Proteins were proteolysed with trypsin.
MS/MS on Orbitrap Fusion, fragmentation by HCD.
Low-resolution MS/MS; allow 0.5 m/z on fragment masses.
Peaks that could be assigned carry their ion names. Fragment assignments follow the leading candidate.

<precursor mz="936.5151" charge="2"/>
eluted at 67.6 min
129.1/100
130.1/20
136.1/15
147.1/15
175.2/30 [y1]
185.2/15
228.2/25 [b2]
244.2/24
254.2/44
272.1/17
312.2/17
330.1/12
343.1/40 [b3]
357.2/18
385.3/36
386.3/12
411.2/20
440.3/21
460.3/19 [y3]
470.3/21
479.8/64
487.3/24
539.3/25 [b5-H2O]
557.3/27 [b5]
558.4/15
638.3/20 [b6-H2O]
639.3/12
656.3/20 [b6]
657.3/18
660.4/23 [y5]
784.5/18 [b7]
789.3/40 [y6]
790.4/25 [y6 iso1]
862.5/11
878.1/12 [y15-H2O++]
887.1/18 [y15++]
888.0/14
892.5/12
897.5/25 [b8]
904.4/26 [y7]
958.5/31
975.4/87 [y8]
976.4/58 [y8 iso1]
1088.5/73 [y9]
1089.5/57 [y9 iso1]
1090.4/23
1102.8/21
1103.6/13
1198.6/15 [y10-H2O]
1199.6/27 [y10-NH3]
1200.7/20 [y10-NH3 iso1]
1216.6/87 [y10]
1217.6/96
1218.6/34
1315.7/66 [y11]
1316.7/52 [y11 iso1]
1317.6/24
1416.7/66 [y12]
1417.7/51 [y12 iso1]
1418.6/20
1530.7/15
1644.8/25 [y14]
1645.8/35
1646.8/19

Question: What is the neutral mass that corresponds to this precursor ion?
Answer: Using (m/z − 1.00728) × 2, the mass is 1871.016 Da.

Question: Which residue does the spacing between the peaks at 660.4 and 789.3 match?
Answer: The residue matching the gap of 128.9 is glutamate (E), residue mass 129.0.

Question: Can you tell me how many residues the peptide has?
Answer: The peptide has 16 residues.

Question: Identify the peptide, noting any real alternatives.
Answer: VKDLTVQIADETVWVR (confident)

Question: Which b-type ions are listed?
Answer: b2, b3, b5, b6, b7 and b8.

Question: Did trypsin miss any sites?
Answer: 1, on the C-terminal side of K2.